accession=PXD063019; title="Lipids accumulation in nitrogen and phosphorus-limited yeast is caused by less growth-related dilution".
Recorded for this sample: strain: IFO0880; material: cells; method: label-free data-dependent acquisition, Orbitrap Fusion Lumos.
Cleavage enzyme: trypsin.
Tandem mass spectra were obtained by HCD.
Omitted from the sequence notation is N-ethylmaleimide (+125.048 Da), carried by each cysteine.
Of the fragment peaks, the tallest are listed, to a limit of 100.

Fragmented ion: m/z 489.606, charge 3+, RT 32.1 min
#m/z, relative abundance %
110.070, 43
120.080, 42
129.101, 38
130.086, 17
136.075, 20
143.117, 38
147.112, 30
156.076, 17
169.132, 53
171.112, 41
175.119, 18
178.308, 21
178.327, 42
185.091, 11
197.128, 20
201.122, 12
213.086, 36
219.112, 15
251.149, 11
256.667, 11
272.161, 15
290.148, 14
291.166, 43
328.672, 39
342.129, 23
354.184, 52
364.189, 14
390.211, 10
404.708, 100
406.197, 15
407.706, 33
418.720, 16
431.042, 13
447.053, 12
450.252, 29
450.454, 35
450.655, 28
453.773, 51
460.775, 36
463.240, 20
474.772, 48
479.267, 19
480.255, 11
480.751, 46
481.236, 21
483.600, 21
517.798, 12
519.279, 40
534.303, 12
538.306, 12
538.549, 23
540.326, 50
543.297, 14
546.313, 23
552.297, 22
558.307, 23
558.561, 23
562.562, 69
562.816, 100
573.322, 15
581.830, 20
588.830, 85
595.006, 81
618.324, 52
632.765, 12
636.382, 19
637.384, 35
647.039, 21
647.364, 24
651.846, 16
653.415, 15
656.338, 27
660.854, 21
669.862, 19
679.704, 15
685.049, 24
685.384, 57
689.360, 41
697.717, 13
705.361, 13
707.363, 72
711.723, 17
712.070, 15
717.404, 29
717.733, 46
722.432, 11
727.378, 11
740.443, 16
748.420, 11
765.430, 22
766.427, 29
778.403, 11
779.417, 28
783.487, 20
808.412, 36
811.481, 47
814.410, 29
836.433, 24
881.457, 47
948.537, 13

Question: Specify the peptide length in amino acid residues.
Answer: The peptide is 14 residues long.

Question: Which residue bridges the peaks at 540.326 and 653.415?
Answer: Difference 113.089, in line with leucine or isoleucine (L/I) (residue mass 113.084).

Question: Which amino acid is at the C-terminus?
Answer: Lysine, symbol K.

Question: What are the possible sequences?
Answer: LRNVGISAHIDSGK
Posterior probability: 99%

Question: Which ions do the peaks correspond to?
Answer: 147.112 [y1]; 291.166 [y3]; 406.197 [y4]; 519.279 [y5]; 656.338 [y6]; 328.672 [y6++]; 727.378 [y7]; 364.189 [y7++]; 814.410 [y8]; 407.706 [y8++]; 540.326 [b5]; 653.415 [b6]; 740.443 [b7]; 811.481 [b8]; 948.537 [b9]; 474.772 [b9++]; 588.830 [b11++]; 660.854 [b13++]; 129.101 [y1-H2O]; 130.086 [y1-NH3]; 636.382 [b6-NH3]; 722.432 [b7-H2O]; 651.846 [b13-H2O++]; 783.487 [a8]; 483.600 [prec-H2O+++]; 272.161 [int. ISA]; 110.070 [imm H]